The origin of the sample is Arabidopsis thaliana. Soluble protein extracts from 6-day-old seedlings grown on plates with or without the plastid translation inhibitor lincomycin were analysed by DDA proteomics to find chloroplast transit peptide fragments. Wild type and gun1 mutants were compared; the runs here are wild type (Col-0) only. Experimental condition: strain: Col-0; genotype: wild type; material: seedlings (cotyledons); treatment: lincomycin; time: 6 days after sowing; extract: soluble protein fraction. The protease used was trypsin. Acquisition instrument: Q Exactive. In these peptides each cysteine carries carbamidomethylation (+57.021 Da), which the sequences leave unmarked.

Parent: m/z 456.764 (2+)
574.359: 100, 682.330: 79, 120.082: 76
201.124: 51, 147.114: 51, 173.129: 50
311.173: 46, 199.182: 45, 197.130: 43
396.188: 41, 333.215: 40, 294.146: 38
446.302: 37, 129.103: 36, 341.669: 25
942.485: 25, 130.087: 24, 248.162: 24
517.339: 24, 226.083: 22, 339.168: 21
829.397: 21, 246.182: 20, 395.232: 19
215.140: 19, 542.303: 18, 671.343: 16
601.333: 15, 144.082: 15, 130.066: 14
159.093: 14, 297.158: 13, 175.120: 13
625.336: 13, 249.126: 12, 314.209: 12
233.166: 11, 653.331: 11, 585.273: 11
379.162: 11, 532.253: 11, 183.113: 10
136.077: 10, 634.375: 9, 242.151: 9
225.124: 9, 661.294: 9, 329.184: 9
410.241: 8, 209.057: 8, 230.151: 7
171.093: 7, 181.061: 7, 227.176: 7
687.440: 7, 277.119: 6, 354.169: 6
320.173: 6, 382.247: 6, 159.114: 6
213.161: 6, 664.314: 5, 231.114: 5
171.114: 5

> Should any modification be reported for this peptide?
Yes, it is modified: cyclisation to pyroglutamate on the N-terminus.

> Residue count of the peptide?
Peptide length = 9 residues.

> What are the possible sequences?
  (pyro)-QNIGALSVK - confident, 99%

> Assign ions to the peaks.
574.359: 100 y6, 682.330: 79 unknown, 120.082: 76 unknown
201.124: 51 unknown, 147.114: 51 y1, 173.129: 50 unknown
311.173: 46 a3, 199.182: 45 unknown, 197.130: 43 unknown
396.188: 41 b4, 333.215: 40 y3, 294.146: 38 unknown
446.302: 37 y4, 129.103: 36 y1-H2O, 341.669: 25 unknown
942.485: 25 unknown, 130.087: 24 y1-NH3, 248.162: 24 unknown
517.339: 24 y5, 226.083: 22 b2, 339.168: 21 b3
829.397: 21 unknown, 246.182: 20 y2, 395.232: 19 unknown
215.140: 19 y4-NH3^2, 542.303: 18 unknown, 671.343: 16 unknown
601.333: 15 unknown, 144.082: 15 unknown, 130.066: 14 unknown
159.093: 14 unknown, 297.158: 13 unknown, 175.120: 13 unknown
625.336: 13 unknown, 249.126: 12 unknown, 314.209: 12 unknown
233.166: 11 unknown, 653.331: 11 unknown, 585.273: 11 unknown
379.162: 11 b4-NH3, 532.253: 11 unknown, 183.113: 10 unknown
136.077: 10 unknown, 634.375: 9 unknown, 242.151: 9 internal IGA
225.124: 9 unknown, 661.294: 9 unknown, 329.184: 9 internal GALS
410.241: 8 unknown, 209.057: 8 b2-NH3, 230.151: 7 unknown
171.093: 7 unknown, 181.061: 7 unknown, 227.176: 7 unknown
687.440: 7 y7, 277.119: 6 unknown, 354.169: 6 unknown
320.173: 6 unknown, 382.247: 6 unknown, 159.114: 6 unknown
213.161: 6 unknown, 664.314: 5 unknown, 231.114: 5 unknown
171.114: 5 unknown

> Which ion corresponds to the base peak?
You are looking at y6 at m/z 574.359, which corresponds to the last 6 residues (GALSVK), charge 1+.

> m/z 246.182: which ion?
The ion observed at m/z 246.182 is y2. It represents the last 2 residues (VK), charge 1+.

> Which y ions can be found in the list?
y1, y2, y3, y4, y5, y6 and y7.

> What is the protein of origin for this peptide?
Probable aldo-keto reductase 1 (At1g10810, Q9C5B9), residues 293 to 301; it is shared, with other genes numbering 14.